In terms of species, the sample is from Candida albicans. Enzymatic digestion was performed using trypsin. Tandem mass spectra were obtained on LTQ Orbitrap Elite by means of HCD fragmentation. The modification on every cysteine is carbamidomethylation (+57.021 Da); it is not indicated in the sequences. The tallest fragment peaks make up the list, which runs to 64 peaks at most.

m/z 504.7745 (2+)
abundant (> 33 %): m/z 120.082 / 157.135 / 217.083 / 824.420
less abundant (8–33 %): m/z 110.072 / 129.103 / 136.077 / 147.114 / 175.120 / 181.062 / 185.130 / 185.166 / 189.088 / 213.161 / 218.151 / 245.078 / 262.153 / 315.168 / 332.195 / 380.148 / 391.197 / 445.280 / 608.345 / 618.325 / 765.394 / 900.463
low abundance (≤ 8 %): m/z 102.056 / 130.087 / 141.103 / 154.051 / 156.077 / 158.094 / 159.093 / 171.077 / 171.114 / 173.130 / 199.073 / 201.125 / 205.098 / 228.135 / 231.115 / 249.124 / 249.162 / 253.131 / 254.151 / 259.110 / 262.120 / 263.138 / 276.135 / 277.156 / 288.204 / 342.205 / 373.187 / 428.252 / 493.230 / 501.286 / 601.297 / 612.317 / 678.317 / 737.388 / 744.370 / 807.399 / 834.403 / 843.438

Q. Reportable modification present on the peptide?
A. Nope.

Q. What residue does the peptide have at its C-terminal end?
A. Lysine (K).

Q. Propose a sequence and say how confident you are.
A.
1) ALSEYLNAK: secure

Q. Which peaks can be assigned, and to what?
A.
mz,ion
102.056,imm E
129.103,y1-H2O
130.087,y1-NH3
136.077,imm Y
147.114,y1
157.135,a2
185.130,b2
189.088,internal-SE-CO
199.073,internal-SE-H2O
201.125,y2-NH3
217.083,internal-SE
218.151,y2
228.135,internal-LN
249.162,internal-YL-CO
254.151,b3-H2O
277.156,internal-YL
315.168,y3-NH3
332.195,y3
380.148,internal-SEY
391.197,internal-YLN
428.252,y4-NH3
445.280,y4
493.230,internal-LSEY
608.345,y5
737.388,y6
807.399,y7-NH3
824.420,y7

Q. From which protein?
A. NADH-ubiquinone oxidoreductase 78 kDa subunit, mitochondrial (CAALFM_CR10140WA, A0A1D8PU51), residues 614 to 622.

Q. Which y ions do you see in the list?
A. y1, y2, y3, y4, y5, y6 and y7.